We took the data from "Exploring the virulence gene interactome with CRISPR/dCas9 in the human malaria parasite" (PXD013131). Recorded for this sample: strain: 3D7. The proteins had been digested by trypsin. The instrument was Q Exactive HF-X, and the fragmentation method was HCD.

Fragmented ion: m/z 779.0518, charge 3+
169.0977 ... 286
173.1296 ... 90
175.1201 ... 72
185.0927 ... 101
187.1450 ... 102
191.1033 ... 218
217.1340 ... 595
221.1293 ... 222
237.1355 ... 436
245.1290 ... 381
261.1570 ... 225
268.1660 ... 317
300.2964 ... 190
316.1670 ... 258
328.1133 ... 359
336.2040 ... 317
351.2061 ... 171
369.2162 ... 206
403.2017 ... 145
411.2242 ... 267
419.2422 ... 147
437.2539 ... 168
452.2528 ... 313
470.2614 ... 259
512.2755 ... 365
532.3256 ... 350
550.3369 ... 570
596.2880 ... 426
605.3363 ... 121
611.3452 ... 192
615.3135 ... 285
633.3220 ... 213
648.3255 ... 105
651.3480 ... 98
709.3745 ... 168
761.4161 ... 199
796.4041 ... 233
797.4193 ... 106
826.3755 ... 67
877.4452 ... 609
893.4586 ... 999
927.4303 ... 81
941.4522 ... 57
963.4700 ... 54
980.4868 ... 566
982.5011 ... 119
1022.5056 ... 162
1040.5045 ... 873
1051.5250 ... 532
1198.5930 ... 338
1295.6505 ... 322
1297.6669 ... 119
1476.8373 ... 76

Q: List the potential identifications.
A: {"VHVTLPDDYPFASPSIGFMNK": 0.99}

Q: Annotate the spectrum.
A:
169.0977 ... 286 [?]
173.1296 ... 90 [?]
175.1201 ... 72 [?]
185.0927 ... 101 [int SP]
187.1450 ... 102 [?]
191.1033 ... 218 [?]
217.1340 ... 595 [int PF-CO]
221.1293 ... 222 [?]
237.1355 ... 436 [b2]
245.1290 ... 381 [int PF]
261.1570 ... 225 [y2]
268.1660 ... 317 [?]
300.2964 ... 190 [?]
316.1670 ... 258 [int PFA]
328.1133 ... 359 [int PDD]
336.2040 ... 317 [b3]
351.2061 ... 171 [?]
369.2162 ... 206 [?]
403.2017 ... 145 [int PFAS]
411.2242 ... 267 [?]
419.2422 ... 147 [b4-H2O]
437.2539 ... 168 [b4]
452.2528 ... 313 [?]
470.2614 ... 259 [?]
512.2755 ... 365 [?]
532.3256 ... 350 [b5-H2O]
550.3369 ... 570 [b5]
596.2880 ... 426 [y5]
605.3363 ... 121 [?]
611.3452 ... 192 [?]
615.3135 ... 285 [?]
633.3220 ... 213 [?]
648.3255 ... 105 [y12++]
651.3480 ... 98 [?]
709.3745 ... 168 [y6]
761.4161 ... 199 [?]
796.4041 ... 233 [y7]
797.4193 ... 106 [?]
826.3755 ... 67 [?]
877.4452 ... 609 [b8]
893.4586 ... 999 [y8]
927.4303 ... 81 [?]
941.4522 ... 57 [y17-NH3++]
963.4700 ... 54 [y9-NH3]
980.4868 ... 566 [y9]
982.5011 ... 119 [?]
1022.5056 ... 162 [b9-H2O]
1040.5045 ... 873 [b9]
1051.5250 ... 532 [y10]
1198.5930 ... 338 [y11]
1295.6505 ... 322 [y12]
1297.6669 ... 119 [?]
1476.8373 ... 76 [?]

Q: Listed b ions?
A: b2, b3, b4, b5, b8 and b9.

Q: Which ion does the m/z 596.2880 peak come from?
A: mz=596.2880; ion=y5; description=the last 5 residues (GFMNK), charge 1+

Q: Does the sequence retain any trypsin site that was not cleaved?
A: The peptide contains none.